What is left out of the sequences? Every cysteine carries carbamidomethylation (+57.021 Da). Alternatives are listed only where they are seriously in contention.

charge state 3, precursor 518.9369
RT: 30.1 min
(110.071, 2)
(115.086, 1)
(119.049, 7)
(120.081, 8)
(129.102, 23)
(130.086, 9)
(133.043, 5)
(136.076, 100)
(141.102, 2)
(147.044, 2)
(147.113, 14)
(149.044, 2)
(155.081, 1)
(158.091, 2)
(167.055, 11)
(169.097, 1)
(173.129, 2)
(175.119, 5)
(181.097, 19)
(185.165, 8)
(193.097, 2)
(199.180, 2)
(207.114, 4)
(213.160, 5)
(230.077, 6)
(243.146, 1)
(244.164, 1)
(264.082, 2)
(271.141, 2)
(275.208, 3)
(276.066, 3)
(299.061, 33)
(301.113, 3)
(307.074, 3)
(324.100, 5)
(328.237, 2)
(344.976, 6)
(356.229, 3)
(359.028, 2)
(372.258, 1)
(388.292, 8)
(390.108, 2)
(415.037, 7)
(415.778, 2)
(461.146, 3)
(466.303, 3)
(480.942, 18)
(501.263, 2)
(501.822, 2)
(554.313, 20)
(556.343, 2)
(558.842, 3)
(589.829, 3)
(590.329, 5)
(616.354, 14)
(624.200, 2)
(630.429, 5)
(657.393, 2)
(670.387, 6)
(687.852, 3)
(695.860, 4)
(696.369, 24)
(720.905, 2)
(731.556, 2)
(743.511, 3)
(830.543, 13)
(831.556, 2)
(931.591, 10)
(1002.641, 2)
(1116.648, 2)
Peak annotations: 136.076 (imm. Y), 696.369 (y11(2+)), 129.102 (y1-H2O), 147.113 (y1), 616.354 (y10(2+)), 830.543 (y6), 931.591 (y7), 130.086 (y1-NH3), 388.292 (y3), 230.077 (internal-DN), 324.100 (b2), 133.043 (imm. C(cam)), 630.429 (y4), 275.208 (y2), 743.511 (y5), 558.842 (y9(2+)), 461.146 (internal-CDNA), 276.066 (internal-CD), 356.229 (internal-LK[+114.0429]), 301.113 (internal-DNA), 687.852 (y11-NH3(2+)), 466.303 (y7(2+)), 390.108 (internal-CDN), 1002.641 (y8), 415.778 (y6(2+)), 501.822 (y8(2+)), 556.343 (internal-SLK[+114.0429]L), 328.237 (internal-LK[+114.0429]-CO), 624.200 (b5), 372.258 (y5(2+))
Candidate: YCDNATSLK[+114.0429]LKK, probability 99%
PTMs: a diglycine remnant of ubiquitin on K9 | Monoisotopic mass: 1553.7872 Da | Mass error: +1.1 ppm | Matched intensity: 56% | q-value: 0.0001 | Source protein: NADPH oxidase 2 (Cybb, Q61093) | Protein positions: 427-438 | Species: Mus musculus | Order not fixed by the main ion series: none

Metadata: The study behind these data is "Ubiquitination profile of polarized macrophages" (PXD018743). The sample derives from Mus musculus. Enzyme: trypsin. Mass spectrometer Q Exactive, fragmentation HCD.